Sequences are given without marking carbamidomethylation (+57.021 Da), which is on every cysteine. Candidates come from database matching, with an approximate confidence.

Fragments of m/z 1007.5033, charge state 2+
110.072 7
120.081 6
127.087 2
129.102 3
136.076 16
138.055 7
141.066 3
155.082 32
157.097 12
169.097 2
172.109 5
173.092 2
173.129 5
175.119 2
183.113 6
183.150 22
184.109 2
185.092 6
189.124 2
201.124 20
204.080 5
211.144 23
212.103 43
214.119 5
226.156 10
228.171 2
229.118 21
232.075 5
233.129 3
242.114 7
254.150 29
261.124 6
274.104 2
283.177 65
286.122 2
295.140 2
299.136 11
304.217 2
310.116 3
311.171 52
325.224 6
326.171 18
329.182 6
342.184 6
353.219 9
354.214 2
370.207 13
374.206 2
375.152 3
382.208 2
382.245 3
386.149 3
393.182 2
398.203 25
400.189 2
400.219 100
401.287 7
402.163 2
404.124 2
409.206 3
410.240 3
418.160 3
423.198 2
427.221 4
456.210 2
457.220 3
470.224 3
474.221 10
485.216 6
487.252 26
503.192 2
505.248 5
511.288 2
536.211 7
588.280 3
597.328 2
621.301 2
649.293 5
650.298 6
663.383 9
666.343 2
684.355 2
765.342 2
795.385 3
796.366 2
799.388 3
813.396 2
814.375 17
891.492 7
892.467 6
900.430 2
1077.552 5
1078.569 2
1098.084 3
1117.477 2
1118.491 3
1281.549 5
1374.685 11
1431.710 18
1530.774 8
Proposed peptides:
1. VTASDPLDTLGSEGALSPGGVA [highly likely]
Formula: C85H140N22O34
Calculated monoisotopic mass: 2012.9902 Da
Bond coverage: 8 of 21
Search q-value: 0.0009
Neutral mass: 2012.992 Da
Peptide ends: one end was not made by the enzyme
Residues whose order the peaks leave open: V1-T2, A3-D5, P6-L7, L10-L16, P18-G20, V21-A22
Fragment annotation:
y(2): 189.124
y(5): 400.219
y(6): 487.252
b(2): 201.124
b(5): 474.221
b(7): 684.355
b(8): 799.388
b(9): 900.430
b(2)-H2O: 183.113
b(3)-H2O: 254.150
b(5)-H2O: 456.210
b(7)-H2O: 666.343
a(2): 173.129
internal PGG: 212.103
internal GGV: 214.119
internal SPG: 242.114
internal ASD: 274.104
internal SPGG: 299.136
internal PGGV: 311.171
internal DPL: 326.171
internal GALS: 329.182
internal TASD: 375.152
internal PLDT: 427.221
internal PLDTLG: 597.328

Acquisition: The sample was prepared from Homo sapiens. Recorded for this sample: material: brain microvessels; extract: tryptic peptides (FASP). The digesting enzyme was trypsin. The instrument in this experiment was Q Exactive HF; ions were fragmented by HCD.